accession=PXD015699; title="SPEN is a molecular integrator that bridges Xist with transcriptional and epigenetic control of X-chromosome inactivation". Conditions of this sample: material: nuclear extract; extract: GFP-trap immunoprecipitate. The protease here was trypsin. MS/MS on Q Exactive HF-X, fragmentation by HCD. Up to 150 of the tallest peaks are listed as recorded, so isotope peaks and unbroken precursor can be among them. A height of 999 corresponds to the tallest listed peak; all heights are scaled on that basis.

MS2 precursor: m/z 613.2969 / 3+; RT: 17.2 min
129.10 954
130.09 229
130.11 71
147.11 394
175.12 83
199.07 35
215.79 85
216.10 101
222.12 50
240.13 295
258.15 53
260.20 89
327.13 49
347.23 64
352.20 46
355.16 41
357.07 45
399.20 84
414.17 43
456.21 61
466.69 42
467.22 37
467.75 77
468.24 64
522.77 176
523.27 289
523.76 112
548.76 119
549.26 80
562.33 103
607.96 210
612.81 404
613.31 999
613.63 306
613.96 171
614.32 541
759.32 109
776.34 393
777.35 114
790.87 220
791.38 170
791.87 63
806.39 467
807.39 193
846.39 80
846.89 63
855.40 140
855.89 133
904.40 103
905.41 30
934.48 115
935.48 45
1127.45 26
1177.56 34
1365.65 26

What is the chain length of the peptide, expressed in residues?
Its length is 16 residues.

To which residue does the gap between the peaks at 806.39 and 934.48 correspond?
Between the peaks lies a gap of 128.09, matching lysine (K), for which the residue mass is 128.09.

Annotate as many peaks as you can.
  147.11 y(1) +K
  260.20 y(2) +I
  347.23 y(3) +S
  562.33 y(5) +TN
  806.39 y(7) +DE
  934.48 y(8) +K
  467.75 y(8)^2+
  1177.56 y(10) +DQ
  1365.65 y(12) +ST
  790.87 y(14)^2+ +SQ
  855.40 y(15)^2+ +E
  258.15 b(2) +KE
  776.34 b(7)
  904.40 b(8) +Q
  846.39 b(15)^2+
  129.10 y(1)-18
  130.09 y(1)-17
  522.77 y(9)-18^2+
  523.27 y(9)-17^2+
  240.13 b(2)-18
  456.21 b(4)-17
  759.32 b(7)-17
  216.10 internal SQ
  130.11 y(1)-18 isotope
  468.24 y(8)^2+ isotope
  523.76 y(9)-17^2+ isotope
  777.35 b(7) isotope
  791.38 y(14)^2+ isotope
  791.87 y(14)^2+ 2nd isotope
  807.39 y(7) isotope
  846.89 b(15)^2+ isotope
  855.89 y(15)^2+ isotope
  935.48 y(8) isotope

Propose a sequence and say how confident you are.
KESQSTDQKDETNSIK - high

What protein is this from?
MAX gene-associated protein (Mga, A2AWL7), residues 1922 to 1937.